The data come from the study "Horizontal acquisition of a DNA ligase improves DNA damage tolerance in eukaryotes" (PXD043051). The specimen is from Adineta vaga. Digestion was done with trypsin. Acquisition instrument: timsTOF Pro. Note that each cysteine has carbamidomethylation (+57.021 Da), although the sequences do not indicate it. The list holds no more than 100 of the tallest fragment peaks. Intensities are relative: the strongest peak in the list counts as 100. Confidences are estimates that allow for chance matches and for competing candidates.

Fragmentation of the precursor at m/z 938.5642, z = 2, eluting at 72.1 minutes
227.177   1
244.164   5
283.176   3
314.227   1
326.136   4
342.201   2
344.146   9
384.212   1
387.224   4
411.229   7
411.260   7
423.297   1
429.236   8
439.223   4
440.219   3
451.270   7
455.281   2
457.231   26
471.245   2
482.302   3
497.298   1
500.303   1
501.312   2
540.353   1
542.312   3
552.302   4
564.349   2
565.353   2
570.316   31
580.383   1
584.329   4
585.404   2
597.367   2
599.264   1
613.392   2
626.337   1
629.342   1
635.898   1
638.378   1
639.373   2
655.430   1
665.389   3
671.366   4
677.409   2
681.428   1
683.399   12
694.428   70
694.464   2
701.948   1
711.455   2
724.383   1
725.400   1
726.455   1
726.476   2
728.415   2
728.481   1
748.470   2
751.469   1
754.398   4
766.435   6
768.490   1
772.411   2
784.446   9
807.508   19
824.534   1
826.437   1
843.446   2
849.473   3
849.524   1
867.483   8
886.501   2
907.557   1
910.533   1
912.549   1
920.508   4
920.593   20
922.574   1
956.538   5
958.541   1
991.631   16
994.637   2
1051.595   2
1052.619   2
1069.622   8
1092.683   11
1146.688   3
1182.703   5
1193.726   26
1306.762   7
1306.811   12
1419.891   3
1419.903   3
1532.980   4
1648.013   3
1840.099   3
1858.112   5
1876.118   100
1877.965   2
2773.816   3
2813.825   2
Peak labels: y2 +PK 244.164, y5 +KPA 540.353, y6 +G 597.367, y7 +P 694.428, y8 +I 807.508, y9 +L 920.593, y10 +A 991.631, y11 +T 1092.683, y12 +T 1193.726, y13 +I 1306.811, y14 +I 1419.891, y15 +I 1532.980, y16 +D 1648.013, b3 +EVD 344.146, b4 +I 457.231, b5 +I 570.316, b6 +I 683.399, b7 +T 784.446, b9 +TA 956.538, b10 +L 1069.622, b11 +I 1182.703, y7-NH3 677.409, y14-NH3^2 701.948, b3-H2O 326.136, b4-H2O 439.223, b5-H2O 552.302, b6-H2O 665.389, b7-H2O 766.435, b8-H2O 867.483, b10-H2O 1051.595, a4 429.236, prec 1876.118, int. II 227.177, int. PGK 283.176, int. DII 342.201, int. ITTA 387.224, int. PGKPA 451.270
Peptide: EVDIIITTALIPGKPAPK (high, 99%)
Calculated mass: 1875.1081 Da; Mass error: +3.1 ppm; Matched intensity: 77%; Cleavages seen: 13 of 17; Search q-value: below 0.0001; Residues whose order the peaks leave open: E1-V2, K14-A16, P17-K18